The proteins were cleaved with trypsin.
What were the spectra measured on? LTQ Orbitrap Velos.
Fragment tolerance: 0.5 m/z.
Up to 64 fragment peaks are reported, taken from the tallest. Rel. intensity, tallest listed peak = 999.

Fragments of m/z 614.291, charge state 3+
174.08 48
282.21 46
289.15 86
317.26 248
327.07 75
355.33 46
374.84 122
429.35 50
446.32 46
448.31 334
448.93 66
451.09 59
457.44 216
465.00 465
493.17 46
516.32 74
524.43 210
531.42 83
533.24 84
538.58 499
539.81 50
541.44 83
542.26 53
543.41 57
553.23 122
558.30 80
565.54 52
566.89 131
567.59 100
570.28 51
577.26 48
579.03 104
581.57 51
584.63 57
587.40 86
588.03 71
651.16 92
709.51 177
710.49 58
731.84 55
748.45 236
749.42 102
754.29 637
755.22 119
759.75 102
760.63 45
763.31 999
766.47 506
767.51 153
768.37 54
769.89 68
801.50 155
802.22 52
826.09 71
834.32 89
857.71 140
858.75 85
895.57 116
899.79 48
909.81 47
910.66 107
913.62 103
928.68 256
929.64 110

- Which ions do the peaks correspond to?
  448.31 (y3 +SWR); 709.51 (y5 +TC[+57.0215]); 355.33 (y5²⁺); 766.47 (y6 +G); 913.62 (y7 +F); 457.44 (y7²⁺); 763.31 (y13²⁺); 317.26 (b2 +[+57.0215]-VC[+57.0215]); 857.71 (b7); 429.35 (b7²⁺); 928.68 (b8 +A); 465.00 (b8²⁺); 538.58 (b9²⁺ +F); 566.89 (b10²⁺ +G); 748.45 (y6-H2O); 895.57 (y7-H2O); 754.29 (y13-H2O²⁺); 524.43 (b4-H2O); 910.66 (b8-H2O); 834.32 (b14²⁺ or y14-H2O²⁺); 710.49 (y5 iso1); 749.42 (y6-H2O iso1); 767.51 (y6 iso1); 858.75 (b7 iso1); 929.64 (b8 iso1)

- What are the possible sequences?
  [+57.0215]-VC[+57.0215]PKPFAAFGTC[+57.0215]SWR (fairly confident, 85%)

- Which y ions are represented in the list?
  y3, y5, y6, y7 and y13.

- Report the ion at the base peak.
  The peak at m/z 763.31 is y13²⁺: the last 13 residues (PKPFAAFGTCSWR), charge 2+.

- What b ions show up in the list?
  b2, b7, b8, b9 and b10.

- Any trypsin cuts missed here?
  It has none.